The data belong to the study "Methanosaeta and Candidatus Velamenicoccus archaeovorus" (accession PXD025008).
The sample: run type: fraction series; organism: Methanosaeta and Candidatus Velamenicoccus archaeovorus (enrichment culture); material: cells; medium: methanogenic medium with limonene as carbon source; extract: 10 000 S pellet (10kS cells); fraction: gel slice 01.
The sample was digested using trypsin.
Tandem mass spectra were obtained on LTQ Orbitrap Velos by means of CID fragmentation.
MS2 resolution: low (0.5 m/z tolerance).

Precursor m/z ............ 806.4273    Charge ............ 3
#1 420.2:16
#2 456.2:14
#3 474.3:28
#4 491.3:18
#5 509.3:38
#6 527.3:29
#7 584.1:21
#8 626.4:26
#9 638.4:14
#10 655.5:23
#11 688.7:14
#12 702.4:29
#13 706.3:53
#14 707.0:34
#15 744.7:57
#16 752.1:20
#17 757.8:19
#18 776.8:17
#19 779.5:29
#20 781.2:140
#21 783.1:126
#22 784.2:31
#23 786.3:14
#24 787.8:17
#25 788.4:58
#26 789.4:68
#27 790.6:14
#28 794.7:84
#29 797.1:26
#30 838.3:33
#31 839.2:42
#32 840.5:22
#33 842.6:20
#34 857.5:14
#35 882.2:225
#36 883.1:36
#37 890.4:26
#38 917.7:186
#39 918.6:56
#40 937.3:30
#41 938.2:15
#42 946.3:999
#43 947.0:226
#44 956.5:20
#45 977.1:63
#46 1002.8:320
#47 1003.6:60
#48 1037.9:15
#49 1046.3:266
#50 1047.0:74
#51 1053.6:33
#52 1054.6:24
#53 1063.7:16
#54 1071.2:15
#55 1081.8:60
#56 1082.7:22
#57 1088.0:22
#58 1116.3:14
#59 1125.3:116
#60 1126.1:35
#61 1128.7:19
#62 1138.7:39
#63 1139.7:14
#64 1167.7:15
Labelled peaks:
702.4	y7
789.4	y8
890.4	y9
1053.6	y10
781.2	y15^2+
882.2	y17^2+
917.7	y18^2+
946.3	y19^2+
1002.8	y20^2+
1046.3	y21^2+
1081.8	y22^2+
1125.3	y23^2+
783.1	y24^3+
655.5	b8
1138.7	b13
626.4	b14^2+
509.3	b6-H2O
1054.6	y10 isotope
1139.7	b13 isotope
Suggested sequence: APSASIGASDPALILYTSGSTGRPK - very strong, 99%
Molecular formula: C105H173N29O36
Monoisotopic mass: 2416.2598 Da
Intensity explained: 65%
Bonds covered: 15 of 24